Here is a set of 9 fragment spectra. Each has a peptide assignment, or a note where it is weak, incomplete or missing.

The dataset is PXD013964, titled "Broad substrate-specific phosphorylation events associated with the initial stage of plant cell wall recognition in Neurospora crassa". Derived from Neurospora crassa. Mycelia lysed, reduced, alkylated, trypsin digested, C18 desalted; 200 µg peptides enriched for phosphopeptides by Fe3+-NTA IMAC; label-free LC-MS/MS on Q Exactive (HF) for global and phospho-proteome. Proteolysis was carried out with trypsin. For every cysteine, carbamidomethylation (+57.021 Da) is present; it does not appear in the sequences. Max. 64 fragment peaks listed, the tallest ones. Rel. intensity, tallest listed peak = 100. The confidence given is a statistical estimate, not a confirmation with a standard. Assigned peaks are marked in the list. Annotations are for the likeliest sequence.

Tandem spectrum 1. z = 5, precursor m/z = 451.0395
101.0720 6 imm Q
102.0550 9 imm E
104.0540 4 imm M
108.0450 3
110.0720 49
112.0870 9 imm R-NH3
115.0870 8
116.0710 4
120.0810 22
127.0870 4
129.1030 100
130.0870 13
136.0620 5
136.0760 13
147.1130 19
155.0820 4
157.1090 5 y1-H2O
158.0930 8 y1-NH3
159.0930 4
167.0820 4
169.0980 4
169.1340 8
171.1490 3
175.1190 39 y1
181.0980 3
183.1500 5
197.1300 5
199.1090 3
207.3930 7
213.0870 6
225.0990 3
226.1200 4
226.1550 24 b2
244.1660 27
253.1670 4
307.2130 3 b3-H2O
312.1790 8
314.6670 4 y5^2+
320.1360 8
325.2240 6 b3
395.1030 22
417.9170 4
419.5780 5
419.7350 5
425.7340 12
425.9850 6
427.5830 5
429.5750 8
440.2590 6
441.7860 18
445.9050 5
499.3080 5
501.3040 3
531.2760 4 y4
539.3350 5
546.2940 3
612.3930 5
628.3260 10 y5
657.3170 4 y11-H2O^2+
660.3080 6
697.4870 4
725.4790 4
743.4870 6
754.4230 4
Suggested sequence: KPVPEQLKPAT[+79.9663]PEKPPMQR (probable)
Modifications: phosphorylation on T11
Intensity explained: 22%
Protein: Morphogenesis protein (NCU07481, Q7SG59)
Residues: 836-854
Organism: Neurospora crassa
Residues whose order the peaks leave open: K1-P2, P4-K14, P16-Q18

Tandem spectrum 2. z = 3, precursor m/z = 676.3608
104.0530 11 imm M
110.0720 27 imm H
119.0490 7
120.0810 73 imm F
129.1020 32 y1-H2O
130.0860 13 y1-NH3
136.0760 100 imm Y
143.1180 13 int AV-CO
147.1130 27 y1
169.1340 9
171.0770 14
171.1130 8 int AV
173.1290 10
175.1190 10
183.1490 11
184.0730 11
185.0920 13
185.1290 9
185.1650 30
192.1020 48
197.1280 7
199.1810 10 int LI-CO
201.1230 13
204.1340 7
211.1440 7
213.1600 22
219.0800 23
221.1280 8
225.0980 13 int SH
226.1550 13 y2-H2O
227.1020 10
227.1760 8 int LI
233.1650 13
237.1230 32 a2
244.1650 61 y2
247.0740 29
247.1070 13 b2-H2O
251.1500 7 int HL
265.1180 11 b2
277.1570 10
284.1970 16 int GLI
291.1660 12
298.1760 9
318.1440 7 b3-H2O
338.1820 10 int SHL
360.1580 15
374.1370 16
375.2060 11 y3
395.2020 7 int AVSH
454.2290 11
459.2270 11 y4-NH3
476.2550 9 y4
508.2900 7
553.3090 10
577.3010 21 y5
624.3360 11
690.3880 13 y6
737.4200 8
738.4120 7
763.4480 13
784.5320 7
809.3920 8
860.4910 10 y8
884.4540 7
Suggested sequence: YTAVSHLFTFGLITTMPK (probable)
Modifications: none
Intensity explained: 56%
Protein: Phenol 2-monooxygenase (NCU03023, Q7SGZ3)
Residues: 543-560
Organism: Neurospora crassa
Residues whose order the peaks leave open: Y1-T2, A3-F10, G11-L12

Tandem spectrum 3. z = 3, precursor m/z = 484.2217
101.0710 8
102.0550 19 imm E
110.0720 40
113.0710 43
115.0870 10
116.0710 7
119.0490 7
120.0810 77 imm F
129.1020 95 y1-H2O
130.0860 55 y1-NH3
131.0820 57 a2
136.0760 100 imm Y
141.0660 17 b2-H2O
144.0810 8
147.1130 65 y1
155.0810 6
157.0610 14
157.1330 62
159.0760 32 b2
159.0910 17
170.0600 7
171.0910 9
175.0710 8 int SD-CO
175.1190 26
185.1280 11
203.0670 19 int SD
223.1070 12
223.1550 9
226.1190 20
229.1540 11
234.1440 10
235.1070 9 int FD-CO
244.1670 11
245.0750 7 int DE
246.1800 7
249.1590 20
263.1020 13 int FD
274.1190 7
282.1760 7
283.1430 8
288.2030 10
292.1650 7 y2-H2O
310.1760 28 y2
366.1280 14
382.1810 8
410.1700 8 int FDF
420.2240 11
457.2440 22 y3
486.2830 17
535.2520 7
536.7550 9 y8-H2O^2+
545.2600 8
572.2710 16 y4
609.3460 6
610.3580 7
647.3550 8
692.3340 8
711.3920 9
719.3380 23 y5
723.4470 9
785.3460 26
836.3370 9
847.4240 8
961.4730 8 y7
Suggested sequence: GTSDENKFDFYK (confident)
Modifications: none
Intensity explained: 55%
Protein: 26S proteasome regulatory subunit 6B homolog (rpt-3, Q7RVB2)
Residues: 410-421
Organism: Neurospora crassa
Residues whose order the peaks leave open: G1-T2, S3-E5, N6-K7

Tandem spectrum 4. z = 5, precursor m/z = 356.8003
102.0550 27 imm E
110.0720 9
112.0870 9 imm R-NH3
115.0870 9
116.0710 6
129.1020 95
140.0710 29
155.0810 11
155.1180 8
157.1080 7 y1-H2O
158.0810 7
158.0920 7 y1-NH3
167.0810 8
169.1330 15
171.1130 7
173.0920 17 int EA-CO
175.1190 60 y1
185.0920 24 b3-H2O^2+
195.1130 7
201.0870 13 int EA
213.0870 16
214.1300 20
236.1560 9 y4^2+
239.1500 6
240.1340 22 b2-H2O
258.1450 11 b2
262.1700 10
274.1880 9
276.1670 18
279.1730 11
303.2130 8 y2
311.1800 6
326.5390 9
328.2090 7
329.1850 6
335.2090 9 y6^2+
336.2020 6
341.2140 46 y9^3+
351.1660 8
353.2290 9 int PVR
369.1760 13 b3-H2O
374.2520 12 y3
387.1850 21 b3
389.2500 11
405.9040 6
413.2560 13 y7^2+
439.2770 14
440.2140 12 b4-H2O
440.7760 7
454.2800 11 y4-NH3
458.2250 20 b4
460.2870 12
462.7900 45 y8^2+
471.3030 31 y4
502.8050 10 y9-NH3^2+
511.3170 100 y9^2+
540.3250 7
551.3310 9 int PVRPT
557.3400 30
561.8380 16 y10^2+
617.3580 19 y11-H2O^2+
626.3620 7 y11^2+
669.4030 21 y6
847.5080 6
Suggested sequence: KEEAAETPVRPTPAKR (confident)
Modifications: none
Intensity explained: 59%
Protein: PH domain-containing protein (NCU00935, Q7SFB2)
Residues: 365-380
Organism: Neurospora crassa
Residues whose order the peaks leave open: K1-E2, P11-T12

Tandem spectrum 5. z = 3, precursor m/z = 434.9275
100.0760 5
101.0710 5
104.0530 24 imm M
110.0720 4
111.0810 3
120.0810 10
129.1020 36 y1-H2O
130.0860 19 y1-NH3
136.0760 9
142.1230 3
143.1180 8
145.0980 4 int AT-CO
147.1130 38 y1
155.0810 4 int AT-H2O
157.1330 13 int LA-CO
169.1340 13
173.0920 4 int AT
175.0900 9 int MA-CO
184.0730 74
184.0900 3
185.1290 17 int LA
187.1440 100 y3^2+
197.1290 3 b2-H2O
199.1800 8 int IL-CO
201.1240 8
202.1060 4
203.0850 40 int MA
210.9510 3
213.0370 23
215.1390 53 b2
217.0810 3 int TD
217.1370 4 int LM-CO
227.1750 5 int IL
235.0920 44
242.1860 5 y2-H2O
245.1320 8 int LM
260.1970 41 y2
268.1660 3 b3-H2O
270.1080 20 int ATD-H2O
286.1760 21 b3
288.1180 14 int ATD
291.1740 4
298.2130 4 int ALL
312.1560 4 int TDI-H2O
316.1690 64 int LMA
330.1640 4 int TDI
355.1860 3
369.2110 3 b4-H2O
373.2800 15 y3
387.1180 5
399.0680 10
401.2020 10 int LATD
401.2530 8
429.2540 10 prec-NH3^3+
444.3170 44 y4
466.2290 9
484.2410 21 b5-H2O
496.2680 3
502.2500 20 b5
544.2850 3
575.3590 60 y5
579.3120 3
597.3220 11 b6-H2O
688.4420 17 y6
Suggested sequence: TLATDILMALLK (confident)
Modifications: none
Intensity explained: 75%
Protein: RNA helicase (NCU01612, Q1K557)
Residues: 232-243
Organism: Neurospora crassa
Residues whose order the peaks leave open: T1-L2, T4-D5

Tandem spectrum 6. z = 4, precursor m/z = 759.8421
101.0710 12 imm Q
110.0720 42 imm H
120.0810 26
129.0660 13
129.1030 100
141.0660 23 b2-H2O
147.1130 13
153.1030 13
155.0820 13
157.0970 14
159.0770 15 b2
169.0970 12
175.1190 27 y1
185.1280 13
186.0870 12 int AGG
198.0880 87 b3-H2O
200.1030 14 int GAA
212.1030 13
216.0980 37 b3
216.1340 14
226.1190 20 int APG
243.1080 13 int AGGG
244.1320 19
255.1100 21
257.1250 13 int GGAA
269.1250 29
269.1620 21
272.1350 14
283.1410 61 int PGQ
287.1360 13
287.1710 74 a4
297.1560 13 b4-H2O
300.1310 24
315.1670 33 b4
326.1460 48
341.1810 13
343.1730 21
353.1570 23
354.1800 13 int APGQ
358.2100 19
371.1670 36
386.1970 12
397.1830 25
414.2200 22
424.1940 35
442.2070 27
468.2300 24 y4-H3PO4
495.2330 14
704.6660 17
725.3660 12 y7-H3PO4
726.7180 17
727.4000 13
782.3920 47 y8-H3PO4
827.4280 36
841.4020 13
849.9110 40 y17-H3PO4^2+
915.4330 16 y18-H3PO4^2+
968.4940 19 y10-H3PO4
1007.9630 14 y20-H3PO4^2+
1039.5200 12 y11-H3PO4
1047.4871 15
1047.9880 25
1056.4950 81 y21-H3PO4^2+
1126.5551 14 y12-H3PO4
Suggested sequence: ASGVAGGGGAAAPGQMPNHSHSASVGGSIS[+79.9663]HSR (possible) / ASGVAGGGGAAAPGQMPNHSHSASVGGSISHS[+79.9663]R (unlikely) / ASGVAGGGGAAAPGQMPNHSHSASVGGS[+79.9663]ISHSR (unlikely)
Too few site-determining ions to place the modification firmly.
Protein: Alpha-actinin (NCU06429, Q7RYY6)
Residues: 953-985
Organism: Neurospora crassa

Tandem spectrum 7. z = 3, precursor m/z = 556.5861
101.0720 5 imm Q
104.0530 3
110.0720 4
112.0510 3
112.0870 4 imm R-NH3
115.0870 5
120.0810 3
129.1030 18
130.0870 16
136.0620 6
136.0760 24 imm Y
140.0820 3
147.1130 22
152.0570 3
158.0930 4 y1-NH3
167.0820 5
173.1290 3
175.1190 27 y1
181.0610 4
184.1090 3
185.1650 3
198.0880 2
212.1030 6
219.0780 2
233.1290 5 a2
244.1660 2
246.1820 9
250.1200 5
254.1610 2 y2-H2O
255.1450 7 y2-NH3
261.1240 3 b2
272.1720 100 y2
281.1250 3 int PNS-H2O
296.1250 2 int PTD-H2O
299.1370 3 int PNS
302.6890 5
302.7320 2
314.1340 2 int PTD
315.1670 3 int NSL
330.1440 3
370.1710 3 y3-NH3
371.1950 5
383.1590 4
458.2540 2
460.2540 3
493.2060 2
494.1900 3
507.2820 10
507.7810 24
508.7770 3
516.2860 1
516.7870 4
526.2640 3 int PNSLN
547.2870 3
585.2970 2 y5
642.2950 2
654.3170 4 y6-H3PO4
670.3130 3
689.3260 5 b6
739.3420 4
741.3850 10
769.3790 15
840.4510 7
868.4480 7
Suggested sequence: YPNSLNVQS[+79.9663]PTDPR (probable)
Modifications: phosphorylation on S9
Intensity explained: 45%
Protein: Uncharacterized protein (NCU03260, Q7SEG8)
Residues: 85-98
Organism: Neurospora crassa
Residues whose order the peaks leave open: Y1-P2, N3-N6, V7-S9, P10-D12

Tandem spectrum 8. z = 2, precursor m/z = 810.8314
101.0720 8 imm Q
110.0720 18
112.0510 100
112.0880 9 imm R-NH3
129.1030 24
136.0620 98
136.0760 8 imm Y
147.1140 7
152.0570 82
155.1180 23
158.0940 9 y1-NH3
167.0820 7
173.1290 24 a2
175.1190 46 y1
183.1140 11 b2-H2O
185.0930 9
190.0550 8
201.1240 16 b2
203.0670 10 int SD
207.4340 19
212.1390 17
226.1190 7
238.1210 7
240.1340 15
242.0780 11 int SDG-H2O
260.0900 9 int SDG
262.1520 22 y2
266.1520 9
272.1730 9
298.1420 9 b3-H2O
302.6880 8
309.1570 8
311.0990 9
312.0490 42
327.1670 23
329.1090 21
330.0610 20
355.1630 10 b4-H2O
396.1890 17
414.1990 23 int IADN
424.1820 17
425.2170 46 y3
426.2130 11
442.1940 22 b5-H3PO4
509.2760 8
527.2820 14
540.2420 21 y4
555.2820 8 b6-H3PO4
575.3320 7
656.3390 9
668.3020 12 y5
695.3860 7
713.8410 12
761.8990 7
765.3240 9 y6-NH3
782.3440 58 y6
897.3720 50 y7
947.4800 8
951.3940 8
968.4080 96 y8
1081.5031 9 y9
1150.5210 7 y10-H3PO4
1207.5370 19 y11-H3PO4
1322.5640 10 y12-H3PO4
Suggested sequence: LSDGS[+79.9663]IADNQDYSR (confident)
Modifications: phosphorylation on S5
Intensity explained: 45%
Protein: WSC-1 (wsc-1, V5IKT6)
Residues: 279-292
Organism: Neurospora crassa
Residues whose order the peaks leave open: L1-S2, D3-S5

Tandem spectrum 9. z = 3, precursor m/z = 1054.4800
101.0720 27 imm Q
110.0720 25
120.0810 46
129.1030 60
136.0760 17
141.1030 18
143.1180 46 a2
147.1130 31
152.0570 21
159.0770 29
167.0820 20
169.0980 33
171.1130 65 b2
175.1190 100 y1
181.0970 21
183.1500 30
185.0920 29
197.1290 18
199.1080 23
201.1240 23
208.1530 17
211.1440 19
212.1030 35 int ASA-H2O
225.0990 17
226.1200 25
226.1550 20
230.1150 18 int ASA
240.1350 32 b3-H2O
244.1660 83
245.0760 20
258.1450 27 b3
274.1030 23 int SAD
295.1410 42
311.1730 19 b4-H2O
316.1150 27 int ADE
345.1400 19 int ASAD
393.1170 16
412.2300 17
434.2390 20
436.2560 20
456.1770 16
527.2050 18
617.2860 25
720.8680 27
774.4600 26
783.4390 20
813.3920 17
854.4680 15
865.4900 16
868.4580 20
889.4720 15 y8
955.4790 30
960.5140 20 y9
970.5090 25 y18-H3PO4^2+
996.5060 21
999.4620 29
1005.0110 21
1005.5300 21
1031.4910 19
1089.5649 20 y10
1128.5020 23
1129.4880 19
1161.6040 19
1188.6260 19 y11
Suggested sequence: VASADEAALES[+79.9663]PTES[+79.9663]VKQVEADSAEAIKR (possible) / VASADEAALES[+79.9663]PT[+79.9663]ESVKQVEADSAEAIKR (unlikely)
Too few site-determining ions to place the modification firmly.
Protein: Uncharacterized protein (NCU02080, Q7SEY4)
Residues: 37-65
Organism: Neurospora crassa